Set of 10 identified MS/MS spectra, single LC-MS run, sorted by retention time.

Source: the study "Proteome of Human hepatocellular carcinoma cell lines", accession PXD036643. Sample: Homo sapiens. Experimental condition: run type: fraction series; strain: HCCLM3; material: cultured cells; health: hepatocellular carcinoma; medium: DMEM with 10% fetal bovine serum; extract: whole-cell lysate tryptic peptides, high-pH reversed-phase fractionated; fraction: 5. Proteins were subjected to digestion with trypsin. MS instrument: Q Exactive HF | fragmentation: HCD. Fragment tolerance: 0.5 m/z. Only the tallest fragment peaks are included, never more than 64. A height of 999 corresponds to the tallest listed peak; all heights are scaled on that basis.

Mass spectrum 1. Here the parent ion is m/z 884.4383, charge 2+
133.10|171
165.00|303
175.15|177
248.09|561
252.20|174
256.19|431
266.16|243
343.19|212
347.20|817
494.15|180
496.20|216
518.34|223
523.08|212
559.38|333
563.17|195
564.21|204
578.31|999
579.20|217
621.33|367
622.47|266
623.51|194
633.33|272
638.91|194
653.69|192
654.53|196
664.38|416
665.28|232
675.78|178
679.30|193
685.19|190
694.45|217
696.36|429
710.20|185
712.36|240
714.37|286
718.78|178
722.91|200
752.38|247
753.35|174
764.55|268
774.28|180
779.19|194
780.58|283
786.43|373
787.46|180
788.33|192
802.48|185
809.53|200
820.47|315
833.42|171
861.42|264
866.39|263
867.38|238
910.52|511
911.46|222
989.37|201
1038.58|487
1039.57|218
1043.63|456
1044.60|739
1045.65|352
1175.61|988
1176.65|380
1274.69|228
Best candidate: SC(cam)VFVHQTLHQANAR (0.99)
Elemental formula: C75H118N26O22S; Theoretical neutral mass: 1766.8635 Da; Mass error: -0.8 ppm; Share of listed intensity explained: 34%; Cleavages seen: 10 of 14; Taxon: Homo sapiens
Assigned peaks:
y1	175.15
b2	248.09
y3-NH3	343.19
b3	347.20
b4	494.15
y5	559.38
y6-NH3	679.30
y6	696.36
b6-H2O	712.36
y7	809.53
y8	910.52
y8 13C	911.46
y9	1038.58
y9 13C	1039.57
y10	1175.61
y10 13C	1176.65
y11	1274.69

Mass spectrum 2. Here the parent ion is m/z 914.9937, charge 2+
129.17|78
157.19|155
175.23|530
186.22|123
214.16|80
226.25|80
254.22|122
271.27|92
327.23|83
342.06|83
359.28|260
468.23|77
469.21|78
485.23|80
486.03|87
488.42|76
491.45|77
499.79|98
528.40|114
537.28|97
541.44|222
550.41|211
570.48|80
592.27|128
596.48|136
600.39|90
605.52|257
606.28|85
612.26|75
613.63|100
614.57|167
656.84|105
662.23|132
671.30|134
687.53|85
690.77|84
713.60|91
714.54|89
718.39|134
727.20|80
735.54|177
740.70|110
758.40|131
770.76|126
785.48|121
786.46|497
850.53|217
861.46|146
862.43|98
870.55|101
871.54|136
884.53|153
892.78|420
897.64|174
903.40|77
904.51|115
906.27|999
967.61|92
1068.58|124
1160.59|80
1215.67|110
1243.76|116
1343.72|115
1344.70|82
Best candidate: RNTIQFTHTQIEAIR at M+1 (0.99)
Elemental formula: C79H130N26O24; Theoretical neutral mass: 1826.9751 Da; Share of listed intensity explained: 31%; Cleavages seen: 9 of 14; Taxon: Homo sapiens
Assigned peaks:
a1	129.17
y1-H2O	157.19
y1	175.23
b2-NH3	254.22
b2 or y2-NH3	271.27
y3	359.28
b4-NH3	468.23
b4	485.23
y4	488.42
b9++	550.41
b5-NH3	596.48
b10++	614.57
b12++	735.54
b7	861.46
b7 13C	862.43
y8	967.61
y9	1068.58
y10	1215.67
y11	1343.72
y11 13C	1344.70

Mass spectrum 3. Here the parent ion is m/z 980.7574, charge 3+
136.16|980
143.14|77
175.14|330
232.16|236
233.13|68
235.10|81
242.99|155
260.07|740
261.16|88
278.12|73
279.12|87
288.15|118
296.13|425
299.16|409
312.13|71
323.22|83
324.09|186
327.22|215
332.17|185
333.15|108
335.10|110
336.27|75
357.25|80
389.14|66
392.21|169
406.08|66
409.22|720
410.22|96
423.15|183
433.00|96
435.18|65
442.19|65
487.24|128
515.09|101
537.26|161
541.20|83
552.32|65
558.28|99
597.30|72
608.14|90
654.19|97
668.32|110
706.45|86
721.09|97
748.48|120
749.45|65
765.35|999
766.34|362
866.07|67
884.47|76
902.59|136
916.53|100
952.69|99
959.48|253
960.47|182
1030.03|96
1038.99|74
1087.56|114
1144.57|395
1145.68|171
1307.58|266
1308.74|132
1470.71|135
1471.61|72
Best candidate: VC(cam)YYYDGDVGNYYYGQGHPMKPHR at M+1 (0.85)
Elemental formula: C133H179N35O38S2; Theoretical neutral mass: 2938.2592 Da; Share of listed intensity explained: 62%; Cleavages seen: 15 of 23; Taxon: Homo sapiens
Assigned peaks:
Imm-Y	136.16
y1	175.14
a2	232.16
b2	260.07
y2	312.13
y3-NH3	392.21
b3-NH3	406.08
y3	409.22
y3 13C	410.22
b3	423.15
y4	537.26
y5	668.32
y6	765.35
y6 13C	766.34
y7-H2O	884.47
y7	902.59
y16++	952.69
y8	959.48
y8 13C	960.47
y9	1087.56
y10	1144.57
y10 13C	1145.68
y11	1307.58
y11 13C	1308.74
y12	1470.71
y12 13C	1471.61

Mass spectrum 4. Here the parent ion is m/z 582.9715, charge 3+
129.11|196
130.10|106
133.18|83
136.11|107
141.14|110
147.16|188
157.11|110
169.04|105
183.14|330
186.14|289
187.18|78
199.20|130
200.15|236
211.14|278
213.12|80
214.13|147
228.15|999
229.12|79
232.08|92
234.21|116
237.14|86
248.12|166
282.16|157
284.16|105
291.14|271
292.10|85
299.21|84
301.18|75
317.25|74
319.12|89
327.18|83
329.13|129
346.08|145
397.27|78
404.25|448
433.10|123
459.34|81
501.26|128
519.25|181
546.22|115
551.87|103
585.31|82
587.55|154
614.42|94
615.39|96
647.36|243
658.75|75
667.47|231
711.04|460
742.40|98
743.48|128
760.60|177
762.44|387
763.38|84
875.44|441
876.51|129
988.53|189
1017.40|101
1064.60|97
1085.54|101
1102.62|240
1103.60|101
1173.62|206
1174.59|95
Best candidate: LNVSC(cam)ANLLDKDIGSK (0.99)
Elemental formula: C73H127N21O26S; Theoretical neutral mass: 1745.8982 Da; Mass error: -3.2 ppm; Share of listed intensity explained: 63%; Cleavages seen: 14 of 15; Taxon: Homo sapiens
Assigned peaks:
y1-H2O	129.11
y1	147.16
a2	200.15
b2-NH3	211.14
b2	228.15
y2	234.21
y3	291.14
a3	299.21
b3	327.18
b4-NH3	397.27
y4	404.25
y5-H2O	501.26
y5	519.25
a5	546.22
y10++	551.87
y11++	587.55
y6	647.36
y12++	667.47
y13++	711.04
y14++	760.60
y7	762.44
y7 13C	763.38
y8	875.44
y8 13C	876.51
y9	988.53
y10-NH3	1085.54
y10	1102.62
y10 13C	1103.60
y11	1173.62
y11 13C	1174.59

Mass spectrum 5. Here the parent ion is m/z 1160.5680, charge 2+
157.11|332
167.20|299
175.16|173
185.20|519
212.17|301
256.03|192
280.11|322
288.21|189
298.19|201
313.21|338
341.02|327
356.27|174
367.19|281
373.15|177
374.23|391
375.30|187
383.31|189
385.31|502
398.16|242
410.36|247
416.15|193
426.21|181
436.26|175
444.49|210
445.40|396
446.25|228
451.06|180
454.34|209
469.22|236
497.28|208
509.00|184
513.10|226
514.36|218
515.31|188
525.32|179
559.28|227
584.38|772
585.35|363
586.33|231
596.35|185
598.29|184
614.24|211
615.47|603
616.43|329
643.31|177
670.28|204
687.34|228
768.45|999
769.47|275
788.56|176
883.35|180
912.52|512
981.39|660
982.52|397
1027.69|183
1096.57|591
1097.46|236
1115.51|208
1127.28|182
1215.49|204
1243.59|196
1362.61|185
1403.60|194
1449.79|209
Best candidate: SSPSISPNTSFTSDGSPSPLGGIK (0.90)
Elemental formula: C99H158N26O38; Theoretical neutral mass: 2319.1230 Da; Mass error: -0.7 ppm; Share of listed intensity explained: 36%; Cleavages seen: 11 of 23; Taxon: Homo sapiens
Assigned peaks:
b2-H2O	157.11
b2	175.16
b4-H2O	341.02
y4-H2O	356.27
y4	374.23
b5-H2O	454.34
y5-H2O	469.22
b6	559.28
y6	584.38
y6 13C	585.35
y8	768.45
y8 13C	769.47
y10	912.52
y20++	981.39
y11	1027.69
y13	1215.49
y14	1362.61
y15	1449.79

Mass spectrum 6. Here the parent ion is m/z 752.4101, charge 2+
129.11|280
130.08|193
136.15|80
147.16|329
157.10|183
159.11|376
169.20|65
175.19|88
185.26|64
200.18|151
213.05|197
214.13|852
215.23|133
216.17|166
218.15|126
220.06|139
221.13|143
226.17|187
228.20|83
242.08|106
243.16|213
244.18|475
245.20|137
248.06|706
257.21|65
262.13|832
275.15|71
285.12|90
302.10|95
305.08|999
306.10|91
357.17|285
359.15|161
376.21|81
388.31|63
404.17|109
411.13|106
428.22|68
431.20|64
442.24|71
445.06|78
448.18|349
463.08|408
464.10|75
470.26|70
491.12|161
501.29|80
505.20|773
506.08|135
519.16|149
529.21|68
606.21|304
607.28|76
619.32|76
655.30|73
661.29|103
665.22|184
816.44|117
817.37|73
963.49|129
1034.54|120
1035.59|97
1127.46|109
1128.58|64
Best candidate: IENIAFGSGGGLLQK (0.90)
Elemental formula: C67H110N18O21; Theoretical neutral mass: 1502.8093 Da; Mass error: -2.4 ppm; Share of listed intensity explained: 17%; Cleavages seen: 9 of 14; Taxon: Homo sapiens
Assigned peaks:
y1-H2O	129.11
y1	147.16
b2	243.16
y2-H2O	257.21
y2	275.15
b3	357.17
y3	388.31
a4	442.24
b4	470.26
y4	501.29
y7-NH3	655.30
y9	816.44
y9 13C	817.37
y10	963.49
y11	1034.54
y11 13C	1035.59

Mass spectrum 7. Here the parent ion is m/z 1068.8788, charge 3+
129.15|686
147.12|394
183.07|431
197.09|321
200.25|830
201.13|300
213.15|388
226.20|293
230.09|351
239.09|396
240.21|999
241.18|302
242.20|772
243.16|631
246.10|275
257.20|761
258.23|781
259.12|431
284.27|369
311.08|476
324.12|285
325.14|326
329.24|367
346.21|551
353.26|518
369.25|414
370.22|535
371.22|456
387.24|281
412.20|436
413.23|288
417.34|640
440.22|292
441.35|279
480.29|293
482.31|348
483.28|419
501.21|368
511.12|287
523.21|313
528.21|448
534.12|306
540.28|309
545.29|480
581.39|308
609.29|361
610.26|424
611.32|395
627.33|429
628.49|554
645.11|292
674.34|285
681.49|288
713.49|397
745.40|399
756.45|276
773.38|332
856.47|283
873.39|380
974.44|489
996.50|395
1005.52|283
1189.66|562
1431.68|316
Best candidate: QQLQEKEEFISTLQAQLSQTQAEQAAQK at M+1 (0.85)
Elemental formula: C136H223N39O50; Theoretical neutral mass: 3202.6106 Da; Share of listed intensity explained: 31%; Cleavages seen: 11 of 27; Taxon: Homo sapiens
Assigned peaks:
y1-H2O	129.15
y1	147.12
b2-H2O	239.09
b2 or y2-H2O	257.20
y3	346.21
b3	370.22
y4	417.34
b4-H2O	480.29
y5	545.29
b5-H2O	609.29
b5	627.33
y6	674.34
y7	745.40
y8-NH3 or a7	856.47
y8	873.39
y9	974.44
b8-NH3	996.50
y11	1189.66

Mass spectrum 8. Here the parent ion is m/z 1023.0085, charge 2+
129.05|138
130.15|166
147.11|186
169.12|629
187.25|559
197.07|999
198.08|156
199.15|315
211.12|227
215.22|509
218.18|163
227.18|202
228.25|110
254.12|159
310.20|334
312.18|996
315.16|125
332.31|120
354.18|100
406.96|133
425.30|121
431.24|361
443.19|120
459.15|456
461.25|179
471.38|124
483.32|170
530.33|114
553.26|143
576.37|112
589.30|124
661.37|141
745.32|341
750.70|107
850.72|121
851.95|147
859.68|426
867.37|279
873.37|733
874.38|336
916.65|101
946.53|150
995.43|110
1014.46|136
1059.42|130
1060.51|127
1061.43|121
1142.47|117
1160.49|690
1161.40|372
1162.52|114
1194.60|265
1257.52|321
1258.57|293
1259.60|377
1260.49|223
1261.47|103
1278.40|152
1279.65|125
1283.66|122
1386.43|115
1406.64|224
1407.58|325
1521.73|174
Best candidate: ITLPVDFVTADKFDENAK + a sodium ion in place of a proton (+21.982 Da) (site open) (0.90)
Taxon: Homo sapiens
Assigned peaks:
y1-H2O	129.05
y1-NH3	130.15
y1	147.11
a2	187.25
b2-H2O	197.07
b2	215.22
y2	218.18
b3-H2O	310.20
y3-NH3	315.16
y3	332.31
b4	425.30
y4-H2O	443.19
y4	461.25
y9++	530.33
y5	576.37
y15++	859.68
y9	1059.42
y10-H2O	1142.47
y10	1160.49
y10 13C	1161.40
b11	1194.60
y11	1259.60
y11 13C	1260.49
y12	1406.64
y13	1521.73

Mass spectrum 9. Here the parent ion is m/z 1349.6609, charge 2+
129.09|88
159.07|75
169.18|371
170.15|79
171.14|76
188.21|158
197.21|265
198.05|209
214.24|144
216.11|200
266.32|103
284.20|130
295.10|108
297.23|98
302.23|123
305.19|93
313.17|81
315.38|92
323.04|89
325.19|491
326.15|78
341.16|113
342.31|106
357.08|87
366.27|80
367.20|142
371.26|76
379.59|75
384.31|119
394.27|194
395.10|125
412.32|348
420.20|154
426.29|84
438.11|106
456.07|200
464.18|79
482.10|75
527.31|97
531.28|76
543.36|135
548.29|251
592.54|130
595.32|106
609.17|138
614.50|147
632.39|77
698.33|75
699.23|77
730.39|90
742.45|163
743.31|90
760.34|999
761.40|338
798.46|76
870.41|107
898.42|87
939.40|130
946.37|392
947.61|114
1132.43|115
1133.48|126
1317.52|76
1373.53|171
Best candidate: NTPVQSPVSLGEDLQWWPDKDGTK at M+1 (0.90)
Elemental formula: C120H181N31O40; Theoretical neutral mass: 2696.3082 Da; Share of listed intensity explained: 43%; Cleavages seen: 10 of 23; Taxon: Homo sapiens
Assigned peaks:
y1-H2O	129.09
Imm-W	159.07
a2	188.21
b2	216.11
b3-H2O	295.10
y3	305.19
b3	313.17
a4	384.31
b4-H2O	394.27
b4	412.32
y4	420.20
y5-NH3	531.28
y5	548.29
y7-H2O	742.45
y7	760.34
y7 13C	761.40
y8	946.37
y9	1132.43
y11	1373.53

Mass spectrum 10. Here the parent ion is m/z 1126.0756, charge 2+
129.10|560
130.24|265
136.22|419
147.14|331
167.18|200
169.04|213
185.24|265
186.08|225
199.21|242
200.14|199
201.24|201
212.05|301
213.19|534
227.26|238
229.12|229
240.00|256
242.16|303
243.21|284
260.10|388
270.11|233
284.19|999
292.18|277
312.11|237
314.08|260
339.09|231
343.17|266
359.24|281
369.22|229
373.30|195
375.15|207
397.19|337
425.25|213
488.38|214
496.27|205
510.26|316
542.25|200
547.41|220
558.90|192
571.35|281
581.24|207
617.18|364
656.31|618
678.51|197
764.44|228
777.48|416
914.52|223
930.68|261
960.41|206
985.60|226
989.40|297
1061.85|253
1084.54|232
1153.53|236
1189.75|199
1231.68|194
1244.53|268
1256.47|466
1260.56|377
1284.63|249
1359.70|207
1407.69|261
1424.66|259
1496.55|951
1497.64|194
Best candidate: GAIETYQEVASLPDVPADLLK and a sodium ion in place of a proton (+21.982 Da), position not fixed by the fragments (0.90)
Taxon: Homo sapiens
Assigned peaks:
b2 or y1-H2O	129.10
Imm-Y	136.22
y1	147.14
b3	242.16
y2	260.10
a4	343.17
y3	373.30
y4	488.38
y5-NH3	542.25
b6-H2O	617.18
y6	656.31
y9	989.40
y10-H2O	1084.54
y11	1189.75
b12-H2O	1244.53
y12	1260.56
y13 or b13	1359.70
b14	1496.55
b14 13C	1497.64